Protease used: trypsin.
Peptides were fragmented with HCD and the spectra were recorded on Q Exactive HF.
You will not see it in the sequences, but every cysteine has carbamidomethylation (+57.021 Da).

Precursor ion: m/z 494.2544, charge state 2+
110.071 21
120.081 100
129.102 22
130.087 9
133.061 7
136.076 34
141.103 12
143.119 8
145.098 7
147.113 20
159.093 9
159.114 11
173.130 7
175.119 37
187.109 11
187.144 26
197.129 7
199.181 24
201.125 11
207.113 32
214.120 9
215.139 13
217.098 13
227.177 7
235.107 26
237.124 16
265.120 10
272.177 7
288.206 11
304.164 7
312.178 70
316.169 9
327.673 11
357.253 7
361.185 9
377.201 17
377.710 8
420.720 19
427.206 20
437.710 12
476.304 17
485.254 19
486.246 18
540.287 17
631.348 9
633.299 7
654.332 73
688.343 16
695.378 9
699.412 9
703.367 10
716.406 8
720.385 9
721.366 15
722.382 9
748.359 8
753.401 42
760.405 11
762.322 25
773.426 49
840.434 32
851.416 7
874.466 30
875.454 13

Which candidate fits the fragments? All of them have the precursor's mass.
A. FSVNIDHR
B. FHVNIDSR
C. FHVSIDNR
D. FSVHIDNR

Result: A, FSVNIDHR.

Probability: 99%
Interpreted peaks:
mz,ion
120.081,F immonium
654.332,y5+
312.178,y2+
753.401,y6+
175.119,y1+
207.113,a2+
840.434,y7+
235.107,b2+
110.071,H immonium
427.206,y3+
420.720,y7++
485.254,precursor-H2O++
540.287,y4+
377.201,y6++
217.098,b2-H2O+
327.673,y5++
159.114,internal-SV-CO
187.109,internal-SV
214.120,internal-VN
316.169,b3-H2O+